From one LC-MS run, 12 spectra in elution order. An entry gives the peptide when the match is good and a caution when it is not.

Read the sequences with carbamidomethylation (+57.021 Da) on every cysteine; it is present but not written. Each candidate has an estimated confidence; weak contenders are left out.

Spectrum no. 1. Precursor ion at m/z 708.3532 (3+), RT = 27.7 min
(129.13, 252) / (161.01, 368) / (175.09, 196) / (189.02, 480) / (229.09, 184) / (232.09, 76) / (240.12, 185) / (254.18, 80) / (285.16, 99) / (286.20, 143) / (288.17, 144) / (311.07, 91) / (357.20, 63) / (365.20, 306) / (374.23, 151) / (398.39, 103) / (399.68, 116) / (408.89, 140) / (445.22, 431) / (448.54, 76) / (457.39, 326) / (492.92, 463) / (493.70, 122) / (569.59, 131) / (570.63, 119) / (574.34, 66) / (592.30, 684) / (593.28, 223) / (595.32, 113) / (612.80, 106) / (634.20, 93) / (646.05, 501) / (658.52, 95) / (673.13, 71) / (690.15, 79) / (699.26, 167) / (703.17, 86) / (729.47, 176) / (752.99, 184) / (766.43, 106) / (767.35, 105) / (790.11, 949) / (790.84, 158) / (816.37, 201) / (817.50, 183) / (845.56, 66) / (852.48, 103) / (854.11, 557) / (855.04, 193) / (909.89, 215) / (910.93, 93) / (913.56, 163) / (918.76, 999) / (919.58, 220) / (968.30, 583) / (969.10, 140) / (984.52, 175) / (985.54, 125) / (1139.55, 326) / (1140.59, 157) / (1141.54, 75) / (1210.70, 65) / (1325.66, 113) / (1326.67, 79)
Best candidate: GMVEKPRPEDAPSHFAAAGR
Reliability: confident, 99%
Backbone bonds with an ion: 14 of 19
Source protein: UTP--glucose-1-phosphate uridylyltransferase (galU, I7G7R7)
Protein positions: 201-220
Taxon: Mycolicibacterium smegmatis
Labelled peaks: 175.09: y1+ +R | 232.09: y2+ +G | 374.23: y4+ +AA | 445.22: y5+ +A | 592.30: y6+ +F | 729.47: y7+ +H | 365.20: y7++ | 816.37: y8+ +S | 408.89: y8++ | 913.56: y9+ +P | 457.39: y9++ | 984.52: y10+ +A | 492.92: y10++ | 1325.66: y13+ +PED | 790.11: y15++ +PR | 854.11: y16++ +K | 918.76: y17++ +E | 612.80: y17+++ | 968.30: y18++ +V | 189.02: b2+ +GM | 288.17: b3+ +V | 399.68: b7++ | 1139.55: b10+ +PED | 1210.70: b11+ +A | 766.43: b14++ +PSH | 285.16: y3-H2O+ | 286.20: y3-NH3+ | 357.20: y4-NH3+ | 574.34: y6-H2O+ | 161.01: a2+ | 646.05: y18+++ or b12-NH3++ | 593.28: y6+ isotope | 985.54: y10+ isotope | 1140.59: b10+ isotope | 1326.67: y13+ isotope

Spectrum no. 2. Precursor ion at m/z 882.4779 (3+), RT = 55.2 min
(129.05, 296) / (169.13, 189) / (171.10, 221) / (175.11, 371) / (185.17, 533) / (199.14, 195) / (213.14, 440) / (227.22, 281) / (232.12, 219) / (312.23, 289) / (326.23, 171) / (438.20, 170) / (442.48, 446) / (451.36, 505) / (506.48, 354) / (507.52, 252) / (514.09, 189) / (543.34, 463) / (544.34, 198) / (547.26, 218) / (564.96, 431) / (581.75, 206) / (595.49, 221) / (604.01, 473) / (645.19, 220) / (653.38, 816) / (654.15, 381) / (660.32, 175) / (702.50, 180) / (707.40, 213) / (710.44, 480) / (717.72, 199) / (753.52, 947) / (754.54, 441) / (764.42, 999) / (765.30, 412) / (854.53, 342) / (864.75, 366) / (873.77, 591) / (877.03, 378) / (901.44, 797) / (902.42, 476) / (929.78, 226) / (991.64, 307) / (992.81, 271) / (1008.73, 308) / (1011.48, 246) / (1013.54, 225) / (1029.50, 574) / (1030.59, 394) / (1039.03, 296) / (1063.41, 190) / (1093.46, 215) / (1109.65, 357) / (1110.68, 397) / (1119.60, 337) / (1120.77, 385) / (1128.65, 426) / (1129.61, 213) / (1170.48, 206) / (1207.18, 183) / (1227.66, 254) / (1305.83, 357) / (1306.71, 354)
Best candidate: VLLEGGRPADTPVLVVQHGTTMAQR
Reliability: confident, 99%
Backbone bonds with an ion: 14 of 24
Source protein: Multifunctional enzyme siroheme synthase Cysg (cysG, I7G8X9)
Protein positions: 344-368
Taxon: Mycolicibacterium smegmatis
Labelled peaks: 175.11: y1+ +R | 707.40: y6+ | 764.42: y7+ +G | 901.44: y8+ +H | 451.36: y8++ | 1029.50: y9+ +Q | 1128.65: y10+ +V | 564.96: y10++ | 1227.66: y11+ +V | 877.03: y16++ | 1039.03: y19++ +RPA | 213.14: b2+ +VL | 326.23: b3+ +L | 1109.65: b11+ | 604.01: b12++ +P | 1305.83: b13+ +V | 653.38: b13++ | 185.17: a2+ | 1011.48: y9-H2O+ or b20-H2O++ | 765.30: y7+ isotope | 902.42: y8+ isotope | 1030.59: y9+ isotope | 1129.61: y10+ isotope | 1306.71: b13+ isotope

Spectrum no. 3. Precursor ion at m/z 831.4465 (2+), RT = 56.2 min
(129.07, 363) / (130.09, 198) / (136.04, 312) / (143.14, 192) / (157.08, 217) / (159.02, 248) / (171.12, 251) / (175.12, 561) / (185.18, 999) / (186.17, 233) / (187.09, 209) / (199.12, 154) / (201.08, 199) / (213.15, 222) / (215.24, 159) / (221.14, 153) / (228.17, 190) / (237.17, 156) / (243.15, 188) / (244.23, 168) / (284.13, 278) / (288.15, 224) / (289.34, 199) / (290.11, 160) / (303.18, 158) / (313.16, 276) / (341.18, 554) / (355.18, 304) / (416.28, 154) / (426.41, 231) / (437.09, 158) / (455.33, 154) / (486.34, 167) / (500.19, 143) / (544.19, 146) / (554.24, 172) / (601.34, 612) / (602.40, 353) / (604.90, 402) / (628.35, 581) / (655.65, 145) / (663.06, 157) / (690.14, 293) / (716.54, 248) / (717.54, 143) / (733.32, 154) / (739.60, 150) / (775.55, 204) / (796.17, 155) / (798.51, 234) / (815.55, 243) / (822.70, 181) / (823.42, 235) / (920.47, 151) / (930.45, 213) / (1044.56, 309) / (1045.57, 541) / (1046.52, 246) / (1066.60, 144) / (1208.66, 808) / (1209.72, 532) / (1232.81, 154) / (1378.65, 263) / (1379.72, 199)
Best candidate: LAVGIYDDVDGKLQR
Reliability: confident, 99%
Backbone bonds with an ion: 13 of 14
Source protein: Aminopeptidase N (MSMEI_4573, I7FI17)
Protein positions: 491-505
Taxon: Mycolicibacterium smegmatis
Labelled peaks: 175.12: y1+ +R | 303.18: y2+ +Q | 416.28: y3+ +L | 544.19: y4+ +K | 601.34: y5+ +G | 716.54: y6+ +D | 815.55: y7+ +V | 930.45: y8+ +D | 1045.57: y9+ +D | 1208.66: y10+ +Y | 604.90: y10++ | 1378.65: y12+ +GI | 690.14: y12++ | 739.60: y13++ +V | 185.18: b2+ +LA | 284.13: b3+ +V | 341.18: b4+ +G | 798.51: y7-NH3+ | 313.16: a4+ | 426.41: a5+ | 157.08: a2+ or y1-H2O+ | 822.70: precursor-H2O++ | 136.04: imm(Y) | 717.54: y6+ isotope | 1046.52: y9+ isotope | 1209.72: y10+ isotope | 1379.72: y12+ isotope

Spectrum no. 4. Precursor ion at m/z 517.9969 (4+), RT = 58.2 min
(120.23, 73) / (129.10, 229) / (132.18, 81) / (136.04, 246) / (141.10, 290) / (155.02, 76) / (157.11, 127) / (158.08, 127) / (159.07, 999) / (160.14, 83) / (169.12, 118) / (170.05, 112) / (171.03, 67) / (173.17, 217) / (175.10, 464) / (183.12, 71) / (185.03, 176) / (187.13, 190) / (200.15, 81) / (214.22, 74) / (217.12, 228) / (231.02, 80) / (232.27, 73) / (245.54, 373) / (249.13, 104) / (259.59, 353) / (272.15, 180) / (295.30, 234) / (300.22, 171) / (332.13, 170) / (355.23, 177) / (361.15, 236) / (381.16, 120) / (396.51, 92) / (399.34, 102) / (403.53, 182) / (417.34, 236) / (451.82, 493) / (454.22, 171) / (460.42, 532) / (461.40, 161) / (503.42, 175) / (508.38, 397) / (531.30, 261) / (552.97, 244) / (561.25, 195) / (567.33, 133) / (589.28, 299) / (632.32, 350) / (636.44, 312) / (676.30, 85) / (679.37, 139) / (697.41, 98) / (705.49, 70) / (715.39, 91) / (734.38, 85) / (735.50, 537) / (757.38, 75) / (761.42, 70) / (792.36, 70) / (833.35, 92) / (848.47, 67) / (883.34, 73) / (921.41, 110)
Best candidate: HEGGHAPFSLAWM[+15.9949]TAVGER
Reliability: confident, 99%
Backbone bonds with an ion: 10 of 18
Source protein: F420-dependent glucose-6-phosphate dehydrogenase (fgd, A0QQJ4)
Protein positions: 46-64
Taxon: Mycolicibacterium smegmatis
Labelled peaks: 175.10: y1+ +R | 361.15: y3+ +GE | 531.30: y5+ +AV | 632.32: y6+ +T | 381.16: b4+ | 259.59: b5++ +H | 589.28: b6+ +A | 295.30: b6++ | 833.35: b8+ +PF | 417.34: b8++ | 552.97: b11++ +SLA | 883.34: b17++ | 157.11: y1-H2O+ | 249.13: b2-H2O+ | 451.82: b9-H2O++ | 508.38: b10-H2O++ | 561.25: a6+ | 460.42: y4+ or b9++ | 120.23: imm(F) | 159.07: imm(W)

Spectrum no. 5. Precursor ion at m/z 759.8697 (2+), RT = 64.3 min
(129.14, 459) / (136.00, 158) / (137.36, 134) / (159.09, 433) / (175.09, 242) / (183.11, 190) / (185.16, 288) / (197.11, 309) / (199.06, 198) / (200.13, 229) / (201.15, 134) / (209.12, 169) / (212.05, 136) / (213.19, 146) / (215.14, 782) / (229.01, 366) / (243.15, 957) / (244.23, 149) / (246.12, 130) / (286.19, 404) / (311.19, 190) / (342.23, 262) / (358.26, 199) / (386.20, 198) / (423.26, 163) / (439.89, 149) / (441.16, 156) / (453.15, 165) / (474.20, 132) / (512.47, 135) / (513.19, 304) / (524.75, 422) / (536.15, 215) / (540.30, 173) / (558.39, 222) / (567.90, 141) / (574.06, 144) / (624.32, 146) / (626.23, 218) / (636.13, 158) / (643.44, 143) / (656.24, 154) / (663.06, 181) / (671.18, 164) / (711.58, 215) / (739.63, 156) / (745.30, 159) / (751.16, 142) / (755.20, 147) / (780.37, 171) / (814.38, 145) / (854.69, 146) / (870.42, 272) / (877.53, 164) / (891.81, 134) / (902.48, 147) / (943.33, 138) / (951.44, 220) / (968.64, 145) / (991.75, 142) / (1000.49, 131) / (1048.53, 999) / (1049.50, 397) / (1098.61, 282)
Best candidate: ELVEPGDNELFEK
Reliability: confident, 99%
Backbone bonds with an ion: 5 of 12
Labelled peaks: 423.26: y3+ +FEK | 951.44: y8+ | 1048.53: y9+ +P | 524.75: y9++ | 243.15: b2+ +EL | 342.23: b3+ +V | 129.14: y1-H2O+ | 215.14: a2+ | 540.30: a5+ | 751.16: precursor-H2O++ | 1049.50: y9+ isotope

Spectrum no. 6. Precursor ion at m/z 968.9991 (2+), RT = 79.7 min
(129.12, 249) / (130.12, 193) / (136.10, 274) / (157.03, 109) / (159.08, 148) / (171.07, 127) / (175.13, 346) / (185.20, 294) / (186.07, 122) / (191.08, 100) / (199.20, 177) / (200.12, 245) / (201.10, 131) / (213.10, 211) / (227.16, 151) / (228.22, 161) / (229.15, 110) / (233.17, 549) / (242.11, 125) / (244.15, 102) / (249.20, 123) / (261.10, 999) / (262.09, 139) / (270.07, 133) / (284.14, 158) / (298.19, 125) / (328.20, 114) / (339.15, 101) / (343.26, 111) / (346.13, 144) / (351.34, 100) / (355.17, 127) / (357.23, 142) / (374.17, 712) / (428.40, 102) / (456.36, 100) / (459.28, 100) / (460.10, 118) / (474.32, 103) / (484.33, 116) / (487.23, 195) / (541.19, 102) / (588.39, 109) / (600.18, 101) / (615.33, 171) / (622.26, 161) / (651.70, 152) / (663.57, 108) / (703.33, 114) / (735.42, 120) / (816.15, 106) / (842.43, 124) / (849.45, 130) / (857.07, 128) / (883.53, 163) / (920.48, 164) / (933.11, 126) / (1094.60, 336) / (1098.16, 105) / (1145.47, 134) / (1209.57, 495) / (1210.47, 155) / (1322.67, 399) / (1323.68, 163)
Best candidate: PYILQLDSSANLSSSVSR
Reliability: confident, 99%
Backbone bonds with an ion: 12 of 17
Source protein: FMN dependent NADH:quinone oxidoreductase (azoR, A0QXP9)
Protein positions: 3-20
Taxon: Mycolicibacterium smegmatis
Labelled peaks: 175.13: y1+ +R | 262.09: y2+ +S | 622.26: y6+ | 735.42: y7+ +L | 849.45: y8+ +N | 920.48: y9+ +A | 1094.60: y11+ +SS | 1209.57: y12+ +D | 1322.67: y13+ +L | 261.10: b2+ +PY | 374.17: b3+ +I | 487.23: b4+ +L | 615.33: b5+ +Q | 157.03: y1-H2O+ | 244.15: y2-H2O+ | 233.17: a2+ | 346.13: a3+ | 459.28: a4+ | 136.10: imm(Y) | 1210.47: y12+ isotope | 1323.68: y13+ isotope

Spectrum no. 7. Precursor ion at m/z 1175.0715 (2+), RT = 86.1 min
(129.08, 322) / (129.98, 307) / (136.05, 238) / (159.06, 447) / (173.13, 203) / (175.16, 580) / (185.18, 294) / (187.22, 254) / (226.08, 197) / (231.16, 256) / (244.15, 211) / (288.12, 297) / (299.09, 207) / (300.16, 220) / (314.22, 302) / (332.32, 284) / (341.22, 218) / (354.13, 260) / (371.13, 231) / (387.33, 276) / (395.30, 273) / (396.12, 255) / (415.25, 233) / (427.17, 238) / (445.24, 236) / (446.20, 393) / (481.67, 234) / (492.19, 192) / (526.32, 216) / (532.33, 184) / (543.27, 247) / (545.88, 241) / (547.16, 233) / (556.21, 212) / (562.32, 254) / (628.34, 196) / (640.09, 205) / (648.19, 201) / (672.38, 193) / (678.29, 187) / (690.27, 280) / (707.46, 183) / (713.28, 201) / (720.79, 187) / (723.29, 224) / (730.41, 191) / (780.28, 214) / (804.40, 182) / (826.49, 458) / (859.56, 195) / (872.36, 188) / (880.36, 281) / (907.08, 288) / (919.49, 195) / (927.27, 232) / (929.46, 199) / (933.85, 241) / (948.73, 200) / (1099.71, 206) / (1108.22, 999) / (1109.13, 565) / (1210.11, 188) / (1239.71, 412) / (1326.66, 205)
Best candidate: TETTFGASIDSPSAGTPTGPWLR
Reliability: fairly confident, 90%
Backbone bonds with an ion: 8 of 22
Source protein: Fatty-acid-CoA ligase FadD23 (MSMEI_4614, I7GE05)
Protein positions: 418-440
Taxon: Mycolicibacterium smegmatis
Labelled peaks: 175.16: y1+ +R | 288.12: y2+ +L | 628.34: y5+ +GPW | 826.49: y7+ +PT | 1239.71: y12+ | 1326.66: y13+ +S | 231.16: b2+ +TE | 332.32: b3+ +T | 314.22: b3-H2O+ | 415.25: b4-H2O+ | 562.32: b5-H2O+ | 690.27: b7-H2O+ | 159.06: imm(W)

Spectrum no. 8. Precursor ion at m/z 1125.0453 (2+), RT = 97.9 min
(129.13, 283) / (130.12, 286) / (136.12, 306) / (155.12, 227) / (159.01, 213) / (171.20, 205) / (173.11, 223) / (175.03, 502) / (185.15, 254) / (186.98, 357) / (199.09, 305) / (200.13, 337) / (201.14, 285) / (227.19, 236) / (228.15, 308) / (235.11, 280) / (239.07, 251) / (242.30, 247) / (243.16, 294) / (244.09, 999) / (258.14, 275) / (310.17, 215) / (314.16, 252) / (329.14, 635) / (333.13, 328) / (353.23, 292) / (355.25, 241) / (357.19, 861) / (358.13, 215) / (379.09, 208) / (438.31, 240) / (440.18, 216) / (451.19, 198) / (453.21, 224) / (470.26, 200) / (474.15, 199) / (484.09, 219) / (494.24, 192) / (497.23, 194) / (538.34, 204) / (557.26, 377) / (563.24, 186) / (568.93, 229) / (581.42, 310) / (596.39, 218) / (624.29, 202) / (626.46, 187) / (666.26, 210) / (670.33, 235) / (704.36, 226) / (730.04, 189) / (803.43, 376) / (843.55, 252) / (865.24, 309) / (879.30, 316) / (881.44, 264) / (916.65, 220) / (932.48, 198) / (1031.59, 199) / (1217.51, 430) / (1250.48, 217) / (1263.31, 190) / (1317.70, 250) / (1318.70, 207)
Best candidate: DAGLIEAFNTGEDLHSFVASR
Reliability: confident, 99%
Backbone bonds with an ion: 11 of 20
Source protein: DNA polymerase I (polA, I7G3P9)
Protein positions: 699-719
Taxon: Mycolicibacterium smegmatis
Labelled peaks: 175.03: y1+ +R | 333.13: y3+ +AS | 666.26: y6+ +SFV | 803.43: y7+ +H | 1031.59: y9+ +DL | 1217.51: y11+ +GE | 186.98: b2+ +DA | 244.09: b3+ +G | 357.19: b4+ +L | 470.26: b5+ +I | 670.33: b7+ +EA | 159.01: a2+ | 329.14: a4+ | 358.13: b4+ isotope

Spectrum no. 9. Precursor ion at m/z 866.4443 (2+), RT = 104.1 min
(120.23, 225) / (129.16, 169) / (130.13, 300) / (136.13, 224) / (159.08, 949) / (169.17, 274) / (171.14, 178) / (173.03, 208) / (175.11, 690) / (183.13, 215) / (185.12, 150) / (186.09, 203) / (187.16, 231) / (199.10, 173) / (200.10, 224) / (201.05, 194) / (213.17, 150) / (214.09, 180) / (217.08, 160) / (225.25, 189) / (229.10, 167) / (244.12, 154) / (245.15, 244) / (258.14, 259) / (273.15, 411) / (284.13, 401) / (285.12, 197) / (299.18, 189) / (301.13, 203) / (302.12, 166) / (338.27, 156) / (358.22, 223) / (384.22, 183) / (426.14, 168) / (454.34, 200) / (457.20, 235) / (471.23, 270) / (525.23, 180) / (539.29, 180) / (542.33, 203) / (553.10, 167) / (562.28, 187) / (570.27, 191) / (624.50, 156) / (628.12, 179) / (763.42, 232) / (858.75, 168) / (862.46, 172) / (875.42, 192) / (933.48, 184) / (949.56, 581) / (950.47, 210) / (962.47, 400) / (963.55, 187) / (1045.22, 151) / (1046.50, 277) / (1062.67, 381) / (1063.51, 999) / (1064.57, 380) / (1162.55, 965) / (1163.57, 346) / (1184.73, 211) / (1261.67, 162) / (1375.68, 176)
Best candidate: IGWNVVTSALENSWR
Reliability: confident, 99%
Backbone bonds with an ion: 9 of 14
Source protein: Monooxygenase (MSMEG_4083, A0QZM7)
Protein positions: 131-145
Taxon: Mycolicibacterium smegmatis
Labelled peaks: 175.11: y1+ +R | 562.28: y4+ +NSW | 875.42: y7+ +ALE | 962.47: y8+ +S | 1063.51: y9+ +T | 1162.55: y10+ +V | 1261.67: y11+ +V | 1375.68: y12+ +N | 171.14: b2+ +IG | 471.23: b4+ +WN | 570.27: b5+ +V | 1046.50: y9-NH3+ | 454.34: b4-NH3+ | 542.33: a5+ | 159.08: imm(W) | 963.55: y8+ isotope | 1064.57: y9+ isotope | 1163.57: y10+ isotope

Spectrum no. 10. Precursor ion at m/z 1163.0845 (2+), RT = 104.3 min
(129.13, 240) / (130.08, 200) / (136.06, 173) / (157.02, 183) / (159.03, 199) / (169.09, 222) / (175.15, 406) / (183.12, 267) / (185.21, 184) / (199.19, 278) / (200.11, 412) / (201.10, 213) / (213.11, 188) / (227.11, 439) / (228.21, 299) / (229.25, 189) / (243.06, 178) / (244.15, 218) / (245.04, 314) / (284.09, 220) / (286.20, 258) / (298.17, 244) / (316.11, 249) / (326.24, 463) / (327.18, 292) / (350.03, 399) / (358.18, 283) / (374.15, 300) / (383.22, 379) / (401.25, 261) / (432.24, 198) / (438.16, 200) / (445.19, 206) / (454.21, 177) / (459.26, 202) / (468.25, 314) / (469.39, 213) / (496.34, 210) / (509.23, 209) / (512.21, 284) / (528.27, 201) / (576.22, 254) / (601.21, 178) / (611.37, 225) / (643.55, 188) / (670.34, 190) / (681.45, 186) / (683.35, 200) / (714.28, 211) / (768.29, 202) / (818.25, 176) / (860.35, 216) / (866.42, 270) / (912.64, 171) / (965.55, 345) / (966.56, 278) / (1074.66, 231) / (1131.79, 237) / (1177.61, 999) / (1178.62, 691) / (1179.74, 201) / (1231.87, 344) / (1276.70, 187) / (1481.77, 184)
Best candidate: M[+15.9949]AMPEVGIGFVPDVGGTYLLSR
Reliability: tentative, 45%
Runners-up: MAM[+15.9949]PEVGIGFVPDVGGTYLLSR (tentative, 40%)
Source protein: 3-hydroxyisobutyryl-CoA hydrolase (echA9, I7GDU3)
Protein positions: 134-155
Taxon: Mycolicibacterium smegmatis
Labelled peaks, assuming the first: 175.15: y1+ +R | 866.42: y8+ | 965.55: y9+ +V | 1177.61: y11+ +PD | 1276.70: y12+ +V | 350.03: b3+ +M[+15.9949]AM | 576.22: b5+ +PE | 157.02: y1-H2O+ | 244.15: y2-H2O+ | 358.18: y3-NH3+ | 714.28: b7-H2O+ | 136.06: imm(Y) | 1178.62: y11+ isotope

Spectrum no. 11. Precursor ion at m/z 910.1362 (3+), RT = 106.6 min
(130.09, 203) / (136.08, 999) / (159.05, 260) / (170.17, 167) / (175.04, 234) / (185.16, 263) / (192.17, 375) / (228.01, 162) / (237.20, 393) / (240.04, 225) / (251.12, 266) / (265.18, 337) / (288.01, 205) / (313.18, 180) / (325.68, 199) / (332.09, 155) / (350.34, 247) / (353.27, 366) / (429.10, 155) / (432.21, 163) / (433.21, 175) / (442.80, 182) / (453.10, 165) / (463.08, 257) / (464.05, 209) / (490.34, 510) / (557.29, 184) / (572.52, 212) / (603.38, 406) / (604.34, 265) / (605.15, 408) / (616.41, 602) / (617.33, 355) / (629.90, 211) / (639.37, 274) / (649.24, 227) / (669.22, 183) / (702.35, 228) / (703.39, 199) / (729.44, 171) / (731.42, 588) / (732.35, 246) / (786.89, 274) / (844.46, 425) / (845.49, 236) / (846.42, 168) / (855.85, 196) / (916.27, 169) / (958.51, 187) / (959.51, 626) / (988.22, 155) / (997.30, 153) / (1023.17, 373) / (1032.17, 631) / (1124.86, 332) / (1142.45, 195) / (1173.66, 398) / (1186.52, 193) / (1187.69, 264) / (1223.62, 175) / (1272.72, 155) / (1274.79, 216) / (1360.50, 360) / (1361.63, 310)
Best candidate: YTDTWPAAIHLVSSGAVDLDALVTGR
Reliability: fairly confident, 90%
Backbone bonds with an ion: 10 of 25
Labelled peaks: 175.04: y1+ +R | 432.21: y4+ +VTG | 616.41: y6+ +AL | 731.42: y7+ +D | 844.46: y8+ +L | 959.51: y9+ +D | 1186.52: y12+ +GAV | 786.89: y16++ | 1124.86: y22++ | 265.18: b2+ +YT | 1223.62: y24-H2O++ | 649.24: b5-H2O+ | 237.20: a2+ | 855.85: y25+++ or y17++ | 136.08: imm(Y) | 159.05: imm(W) | 732.35: y7+ isotope | 845.49: y8+ isotope

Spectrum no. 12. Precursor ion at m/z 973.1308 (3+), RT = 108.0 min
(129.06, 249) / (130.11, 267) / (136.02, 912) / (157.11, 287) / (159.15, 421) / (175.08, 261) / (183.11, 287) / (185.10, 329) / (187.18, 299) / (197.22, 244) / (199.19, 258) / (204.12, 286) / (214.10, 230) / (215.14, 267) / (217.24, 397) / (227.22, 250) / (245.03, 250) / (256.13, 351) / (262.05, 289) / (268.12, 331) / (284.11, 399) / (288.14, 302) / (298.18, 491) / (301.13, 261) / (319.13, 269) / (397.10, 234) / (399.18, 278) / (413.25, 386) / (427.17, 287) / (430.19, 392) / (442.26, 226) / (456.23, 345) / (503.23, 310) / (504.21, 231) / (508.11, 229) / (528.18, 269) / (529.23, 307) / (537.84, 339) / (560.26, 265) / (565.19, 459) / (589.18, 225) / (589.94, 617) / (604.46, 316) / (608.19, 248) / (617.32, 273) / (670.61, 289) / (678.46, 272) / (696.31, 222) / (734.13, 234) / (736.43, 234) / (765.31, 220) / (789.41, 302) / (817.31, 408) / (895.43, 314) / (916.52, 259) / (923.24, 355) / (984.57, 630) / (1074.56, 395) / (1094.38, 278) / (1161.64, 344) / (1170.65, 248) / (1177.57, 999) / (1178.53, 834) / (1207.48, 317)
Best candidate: LTATDAYDWGLISAVYPADEFDAAVDK
Reliability: fairly confident, 90%
Backbone bonds with an ion: 9 of 26
Source protein: Enoyl-CoA hydratase PaaB (MSMEG_5185, A0R2P3)
Protein positions: 183-209
Taxon: Mycolicibacterium smegmatis
Labelled peaks: 262.05: y2+ +DK | 503.23: y5+ +AAV | 765.31: y7+ +FD | 1177.57: y11+ | 589.18: y11++ | 215.14: b2+ +LT | 736.43: b7+ | 1094.38: b10+ +DWG | 1207.48: b11+ +L | 789.41: b15++ | 129.06: y1-H2O+ | 130.11: y1-NH3+ | 245.03: y2-NH3+ | 197.22: b2-H2O+ | 268.12: b3-H2O+ | 187.18: a2+ | 136.02: imm(Y) | 159.15: imm(W) | 1178.53: y11+ isotope

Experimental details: The sample comes from Mycolicibacterium smegmatis. Cells grown in 7H9 to OD600 0.8, lysed by lysozyme, bead-beating and sonication; proteins run briefly on SDS-PAGE, in-gel trypsin digestion; nanoLC on Orbitrap Fusion, HCD, label-free. Cleavage enzyme: trypsin. Spectrometer: Orbitrap Fusion. Fragments were measured at unit resolution, so match them within 0.5 m/z.